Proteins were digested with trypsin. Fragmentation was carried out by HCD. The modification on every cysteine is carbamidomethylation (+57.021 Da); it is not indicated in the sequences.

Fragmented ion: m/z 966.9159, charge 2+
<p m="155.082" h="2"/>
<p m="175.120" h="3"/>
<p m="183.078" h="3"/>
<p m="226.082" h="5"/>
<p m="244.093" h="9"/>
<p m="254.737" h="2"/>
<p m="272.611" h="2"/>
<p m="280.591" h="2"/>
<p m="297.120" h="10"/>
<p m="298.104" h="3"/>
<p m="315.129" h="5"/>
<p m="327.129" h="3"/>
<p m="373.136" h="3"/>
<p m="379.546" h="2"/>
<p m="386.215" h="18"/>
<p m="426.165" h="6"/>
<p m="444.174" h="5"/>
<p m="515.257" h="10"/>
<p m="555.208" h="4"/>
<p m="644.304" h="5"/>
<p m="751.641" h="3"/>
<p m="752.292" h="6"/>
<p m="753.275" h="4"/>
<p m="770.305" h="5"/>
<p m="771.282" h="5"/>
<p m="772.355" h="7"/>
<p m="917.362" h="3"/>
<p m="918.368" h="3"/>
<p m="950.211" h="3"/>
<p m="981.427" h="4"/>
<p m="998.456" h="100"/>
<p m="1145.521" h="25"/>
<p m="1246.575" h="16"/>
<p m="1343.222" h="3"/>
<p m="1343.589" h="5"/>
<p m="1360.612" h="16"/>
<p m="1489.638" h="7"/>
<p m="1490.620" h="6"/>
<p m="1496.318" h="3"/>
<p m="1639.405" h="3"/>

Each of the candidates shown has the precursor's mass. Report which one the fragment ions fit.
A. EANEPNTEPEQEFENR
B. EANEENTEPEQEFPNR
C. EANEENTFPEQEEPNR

Choice C, EANEENTFPEQEEPNR. How many b and y ions match? 4 for A, 9 for B and 12 for C.

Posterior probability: 98%
Interpreted peaks: 998.456: y8; 1145.521: y9; 386.215: y3; 1360.612: y11; 1246.575: y10; 515.257: y4; 297.120: b3-H2O; 244.093: internal NE; 1489.638: y12; 772.355: y6; 426.165: b4-H2O; 770.305: b7-H2O; 444.174: b4; 226.082: internal NE-H2O; 1343.589: y11-NH3; 771.282: b7-NH3; 644.304: y5; 315.129: b3; 555.208: b5-H2O; 981.427: y8-NH3; 918.368: b8-H2O iso1; 917.362: b8-H2O; 298.104: b3-NH3; 183.078: b2-H2O; 175.120: y1; 373.136: internal NEE